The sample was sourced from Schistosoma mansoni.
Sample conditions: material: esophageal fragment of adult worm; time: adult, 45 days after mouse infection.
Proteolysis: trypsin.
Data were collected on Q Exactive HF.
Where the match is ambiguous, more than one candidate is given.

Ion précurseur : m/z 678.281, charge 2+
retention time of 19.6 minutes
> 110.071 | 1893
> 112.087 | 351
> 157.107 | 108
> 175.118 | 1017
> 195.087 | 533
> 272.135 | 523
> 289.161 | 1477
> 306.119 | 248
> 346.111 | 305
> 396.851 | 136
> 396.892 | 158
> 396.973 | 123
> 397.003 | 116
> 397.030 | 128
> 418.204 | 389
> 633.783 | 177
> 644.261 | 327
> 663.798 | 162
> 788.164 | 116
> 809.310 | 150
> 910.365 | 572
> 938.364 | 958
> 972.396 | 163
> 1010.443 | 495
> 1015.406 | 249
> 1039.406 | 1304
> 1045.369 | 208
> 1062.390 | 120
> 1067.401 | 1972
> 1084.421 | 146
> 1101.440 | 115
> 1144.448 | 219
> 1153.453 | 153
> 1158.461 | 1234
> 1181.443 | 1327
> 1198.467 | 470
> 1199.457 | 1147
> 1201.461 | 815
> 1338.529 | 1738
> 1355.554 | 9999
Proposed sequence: HGESVYNEENR plus a sodium ion in place of a proton (+21.982 Da), site not determined, 90%
Observed mass: 1354.547 Da
Interpreted peaks:
> 110.071 | 1893 <imm H>
> 112.087 | 351 <imm R-NH3>
> 157.107 | 108 <y1-H2O>
> 175.118 | 1017 <y1>
> 195.087 | 533 <b2>
> 272.135 | 523 <y2-NH3>
> 289.161 | 1477 <y2>
> 306.119 | 248 <n/a>
> 346.111 | 305 <b3>
> 396.851 | 136 <n/a>
> 396.892 | 158 <n/a>
> 396.973 | 123 <n/a>
> 397.003 | 116 <n/a>
> 397.030 | 128 <n/a>
> 418.204 | 389 <y3>
> 633.783 | 177 <n/a>
> 644.261 | 327 <y5-NH3>
> 663.798 | 162 <n/a>
> 788.164 | 116 <n/a>
> 809.310 | 150 <b7>
> 910.365 | 572 <a8>
> 938.364 | 958 <b8>
> 972.396 | 163 <n/a>
> 1010.443 | 495 <y8>
> 1015.406 | 249 <n/a>
> 1039.406 | 1304 <a9>
> 1045.369 | 208 <n/a>
> 1062.390 | 120 <n/a>
> 1067.401 | 1972 <b9>
> 1084.421 | 146 <n/a>
> 1101.440 | 115 <n/a>
> 1144.448 | 219 <y9-NH3>
> 1153.453 | 153 <a10>
> 1158.461 | 1234 <n/a>
> 1181.443 | 1327 <b10>
> 1198.467 | 470 <n/a>
> 1199.457 | 1147 <n/a>
> 1201.461 | 815 <y10-NH3>
> 1338.529 | 1738 <n/a>
> 1355.554 | 9999 <p>